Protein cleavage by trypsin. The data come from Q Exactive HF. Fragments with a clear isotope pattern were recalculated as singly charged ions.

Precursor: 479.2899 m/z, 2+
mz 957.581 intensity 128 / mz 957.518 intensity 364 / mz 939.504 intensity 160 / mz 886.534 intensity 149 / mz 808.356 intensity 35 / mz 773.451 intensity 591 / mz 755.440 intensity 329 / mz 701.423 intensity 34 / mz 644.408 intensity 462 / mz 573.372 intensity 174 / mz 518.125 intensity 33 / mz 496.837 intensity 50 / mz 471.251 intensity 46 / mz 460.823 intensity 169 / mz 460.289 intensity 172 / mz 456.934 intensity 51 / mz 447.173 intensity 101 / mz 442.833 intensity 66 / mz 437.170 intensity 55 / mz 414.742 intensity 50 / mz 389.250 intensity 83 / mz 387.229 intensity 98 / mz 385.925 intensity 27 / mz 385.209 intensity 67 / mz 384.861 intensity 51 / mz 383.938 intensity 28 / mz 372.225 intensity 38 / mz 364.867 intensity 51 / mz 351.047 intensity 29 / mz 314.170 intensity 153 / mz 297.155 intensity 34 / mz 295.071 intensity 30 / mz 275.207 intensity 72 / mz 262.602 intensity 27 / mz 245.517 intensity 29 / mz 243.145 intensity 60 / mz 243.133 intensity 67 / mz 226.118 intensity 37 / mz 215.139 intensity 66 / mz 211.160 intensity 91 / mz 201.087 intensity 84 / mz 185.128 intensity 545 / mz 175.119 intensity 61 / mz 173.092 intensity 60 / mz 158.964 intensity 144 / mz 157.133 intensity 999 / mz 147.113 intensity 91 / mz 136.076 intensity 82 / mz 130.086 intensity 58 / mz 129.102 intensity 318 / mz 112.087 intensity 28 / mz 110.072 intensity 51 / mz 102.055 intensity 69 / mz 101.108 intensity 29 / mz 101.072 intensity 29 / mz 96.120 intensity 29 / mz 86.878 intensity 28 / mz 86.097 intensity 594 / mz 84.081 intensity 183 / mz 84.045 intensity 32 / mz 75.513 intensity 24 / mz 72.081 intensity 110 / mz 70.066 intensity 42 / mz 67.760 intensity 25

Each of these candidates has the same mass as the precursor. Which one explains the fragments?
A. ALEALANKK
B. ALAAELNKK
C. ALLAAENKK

A fits best. Count of matched b and y ions: 12 for A, 7 for B and 7 for C.

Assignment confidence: 99%
Interpreted peaks:
- y1+, 147.11
- y2+, 275.21
- y3+, 389.25
- y4+, 460.29
- y5+, 573.37
- y6+, 644.41
- y7+, 773.45
- y7++, 387.23
- y8+, 886.53
- b2+, 185.13
- b3+, 314.17
- b4+, 385.21
- y1-H2O+, 129.10
- y1-NH3+, 130.09
- y3-NH3+, 372.23
- y7-H2O+, 755.44
- a2+, 157.13
- int EA-CO, 173.09
- int EA, 201.09
- int LE-CO, 215.14
- int LE, 243.13
- int NK, 243.15
- imm. E-H2O, 84.05
- imm. K-NH3, 84.08
- imm. L/I, 86.10
- imm. K, 101.11
- imm. E, 102.06